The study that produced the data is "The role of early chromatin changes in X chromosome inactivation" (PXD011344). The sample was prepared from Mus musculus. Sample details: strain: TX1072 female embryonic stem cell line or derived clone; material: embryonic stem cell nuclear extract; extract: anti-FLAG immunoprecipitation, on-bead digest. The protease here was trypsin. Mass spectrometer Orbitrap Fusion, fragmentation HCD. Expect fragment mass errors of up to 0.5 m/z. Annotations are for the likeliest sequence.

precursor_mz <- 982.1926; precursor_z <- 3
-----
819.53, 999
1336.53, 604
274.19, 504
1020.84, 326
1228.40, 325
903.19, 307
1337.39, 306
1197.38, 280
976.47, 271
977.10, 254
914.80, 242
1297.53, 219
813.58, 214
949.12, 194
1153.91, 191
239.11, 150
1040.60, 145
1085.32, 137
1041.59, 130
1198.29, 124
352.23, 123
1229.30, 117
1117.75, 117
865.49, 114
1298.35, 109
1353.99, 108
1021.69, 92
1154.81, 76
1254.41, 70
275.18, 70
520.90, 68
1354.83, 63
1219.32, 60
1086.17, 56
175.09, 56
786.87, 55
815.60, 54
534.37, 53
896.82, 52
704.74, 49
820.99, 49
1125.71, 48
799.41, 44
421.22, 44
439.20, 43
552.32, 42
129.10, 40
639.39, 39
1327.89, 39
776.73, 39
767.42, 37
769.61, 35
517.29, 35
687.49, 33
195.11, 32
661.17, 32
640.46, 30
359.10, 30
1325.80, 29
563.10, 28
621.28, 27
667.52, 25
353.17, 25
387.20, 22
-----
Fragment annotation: 175.09 y1+, 359.10 y3+, 517.29 y5+, 687.49 y7+, 815.60 y8+, 1040.60 y10+, 520.90 y10++, 1153.91 y11+, 1125.71 b10+, 976.47 p-H2O+++, 1154.81 y11+ isotope
Peptide call: KAALQQKEN[Deamidated]LPVSPDGNLPQQAVSAPSR
Confidence: outside chance, 25%
Could also be: KAALQQKENLPVSPDGN[Deamidated]LPQQAVSAPSR (outside chance, 15%); KAALQQ[Deamidated]KENLPVSPDGNLPQQAVSAPSR (outside chance, 10%); KAALQ[Deamidated]QKENLPVSPDGNLPQQAVSAPSR (outside chance, 10%)